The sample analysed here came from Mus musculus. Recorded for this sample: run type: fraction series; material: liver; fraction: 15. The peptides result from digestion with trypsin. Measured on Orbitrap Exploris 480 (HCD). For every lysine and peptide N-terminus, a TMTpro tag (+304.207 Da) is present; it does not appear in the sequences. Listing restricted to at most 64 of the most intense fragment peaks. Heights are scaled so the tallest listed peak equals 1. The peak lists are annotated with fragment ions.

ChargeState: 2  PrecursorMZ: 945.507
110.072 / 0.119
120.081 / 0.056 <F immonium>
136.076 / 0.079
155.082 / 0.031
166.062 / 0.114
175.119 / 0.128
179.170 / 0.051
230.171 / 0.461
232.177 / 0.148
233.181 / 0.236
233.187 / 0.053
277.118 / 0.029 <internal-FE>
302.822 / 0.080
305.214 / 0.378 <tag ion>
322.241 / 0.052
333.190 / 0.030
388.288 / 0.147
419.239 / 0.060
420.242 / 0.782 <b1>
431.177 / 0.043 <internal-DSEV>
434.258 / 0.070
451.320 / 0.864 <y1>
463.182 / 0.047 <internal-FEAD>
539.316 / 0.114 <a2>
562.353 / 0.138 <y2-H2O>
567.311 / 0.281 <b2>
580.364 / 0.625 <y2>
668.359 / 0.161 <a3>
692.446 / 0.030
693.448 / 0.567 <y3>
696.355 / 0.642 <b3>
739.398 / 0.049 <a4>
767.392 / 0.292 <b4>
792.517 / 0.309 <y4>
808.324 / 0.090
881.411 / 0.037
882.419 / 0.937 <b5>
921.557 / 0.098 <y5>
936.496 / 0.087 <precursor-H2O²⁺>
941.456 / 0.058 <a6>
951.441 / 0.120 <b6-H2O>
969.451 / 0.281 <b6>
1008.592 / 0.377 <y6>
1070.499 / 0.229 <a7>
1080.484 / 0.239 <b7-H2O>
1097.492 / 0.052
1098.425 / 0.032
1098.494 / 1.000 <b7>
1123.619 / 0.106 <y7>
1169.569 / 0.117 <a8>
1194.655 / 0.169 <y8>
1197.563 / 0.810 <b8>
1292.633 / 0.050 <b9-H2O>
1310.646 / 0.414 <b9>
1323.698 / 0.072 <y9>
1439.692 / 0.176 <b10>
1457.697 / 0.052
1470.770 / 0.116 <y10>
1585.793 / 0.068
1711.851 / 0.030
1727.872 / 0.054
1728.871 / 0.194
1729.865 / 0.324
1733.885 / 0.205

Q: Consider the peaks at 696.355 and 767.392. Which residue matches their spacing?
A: For a gap of 71.037, the match is alanine (A), with residue mass 71.037.

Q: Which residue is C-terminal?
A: Lysine [K].

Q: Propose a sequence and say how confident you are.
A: DFEADSEVIEK - 0.99